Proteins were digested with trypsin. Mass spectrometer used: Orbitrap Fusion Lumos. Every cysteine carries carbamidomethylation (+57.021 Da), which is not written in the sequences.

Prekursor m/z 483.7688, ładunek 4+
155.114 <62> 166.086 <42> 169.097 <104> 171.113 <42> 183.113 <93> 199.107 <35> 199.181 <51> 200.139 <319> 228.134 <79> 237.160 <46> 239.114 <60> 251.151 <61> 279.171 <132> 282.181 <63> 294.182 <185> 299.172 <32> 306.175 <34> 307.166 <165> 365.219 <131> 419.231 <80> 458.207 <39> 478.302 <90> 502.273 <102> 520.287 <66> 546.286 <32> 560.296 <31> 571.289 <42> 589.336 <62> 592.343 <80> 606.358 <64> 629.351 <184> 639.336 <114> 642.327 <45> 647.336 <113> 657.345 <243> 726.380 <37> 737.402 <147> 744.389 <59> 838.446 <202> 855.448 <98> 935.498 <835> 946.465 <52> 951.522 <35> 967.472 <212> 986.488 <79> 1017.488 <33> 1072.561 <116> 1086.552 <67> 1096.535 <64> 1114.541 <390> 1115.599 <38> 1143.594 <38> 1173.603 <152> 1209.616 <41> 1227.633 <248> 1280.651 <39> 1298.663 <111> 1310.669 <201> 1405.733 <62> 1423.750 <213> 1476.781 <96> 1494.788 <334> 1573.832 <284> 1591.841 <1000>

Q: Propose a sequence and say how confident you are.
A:
1) NLLPALHTHPTMQLAFK, probability 99%

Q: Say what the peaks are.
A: y2 +FK at 294.182 | y3 +A at 365.219 | y3++ at 183.113 | y4 +L at 478.302 | y5 +Q at 606.358 | y6 +M at 737.402 | y7 +T at 838.446 | y8 +P at 935.498 | y9 +H at 1072.561 | y10 +T at 1173.603 | y11 +H at 1310.669 | y12 +L at 1423.750 | y13 +A at 1494.788 | y14 +P at 1591.841 | b2 +NL at 228.134 | y5-NH3 at 589.336 | y12-H2O at 1405.733 | y13-H2O at 1476.781 | y14-H2O at 1573.832 | a2 at 200.139 | int. PA at 169.097 | int. PT-CO at 171.113 | int. PT at 199.107 | int. HT at 239.114 | int. LPA at 282.181 | int. PTMQ at 458.207 | int. PALHT at 520.287 | int. PTMQL at 571.289 | int. PTMQLA at 642.327 | int. PALHTH at 657.345
Probable co-eluting peptide: HILIDLPTLEER [z=3] - b2 at 251.151 | y4 at 546.286 | b5 at 592.343 | y5 at 647.336 | y6 at 744.389